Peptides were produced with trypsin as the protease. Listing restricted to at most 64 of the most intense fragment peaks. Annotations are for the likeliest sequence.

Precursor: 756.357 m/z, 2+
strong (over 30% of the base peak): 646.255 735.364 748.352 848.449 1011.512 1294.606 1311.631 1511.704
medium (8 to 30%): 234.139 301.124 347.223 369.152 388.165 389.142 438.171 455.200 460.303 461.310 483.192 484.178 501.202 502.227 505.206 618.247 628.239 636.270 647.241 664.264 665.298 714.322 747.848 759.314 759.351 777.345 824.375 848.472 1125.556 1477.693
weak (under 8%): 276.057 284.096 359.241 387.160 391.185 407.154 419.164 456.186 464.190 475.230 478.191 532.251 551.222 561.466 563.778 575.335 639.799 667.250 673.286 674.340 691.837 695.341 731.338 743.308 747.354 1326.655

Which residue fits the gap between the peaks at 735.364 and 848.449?
The gap is 113.085, which matches leucine or isoleucine (L/I), residue mass 113.084.

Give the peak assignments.
234.139: y2 +SK, 347.223: y3 +I, 460.303: y4 +L, 575.335: y5 +D, 735.364: y6 +C[Carbamidomethyl], 848.449: y7 +I, 1011.512: y8 +Y, 1125.556: y9 +N, 1311.631: y10 +W, 691.837: y11++ +A, 387.160: b3 +EAW, 501.202: b4 +N, 664.264: b5 +Y, 777.345: b6 +I, 1294.606: y10-NH3, 369.152: b3-H2O, 483.192: b4-H2O, 484.178: b4-NH3, 646.255: b5-H2O, 647.241: b5-NH3, 759.351: b6-H2O, 636.270: a5, 747.354: prec-H2O++, 747.848: prec-NH3++, 1511.704: prec, 464.190: int(WNY), 502.227: int(IC[Carbamidomethyl]DL), 551.222: int(NYIC[Carbamidomethyl]), 748.352: prec-NH3++ 13C

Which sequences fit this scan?
EAWNYIC[Carbamidomethyl]DLISK, probability 99%

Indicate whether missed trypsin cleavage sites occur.
It has none.

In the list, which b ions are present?
b3, b4, b5 and b6.

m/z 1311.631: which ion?
m/z 1311.631: y10, the last 10 residues (WNYICDLISK), charge 1+.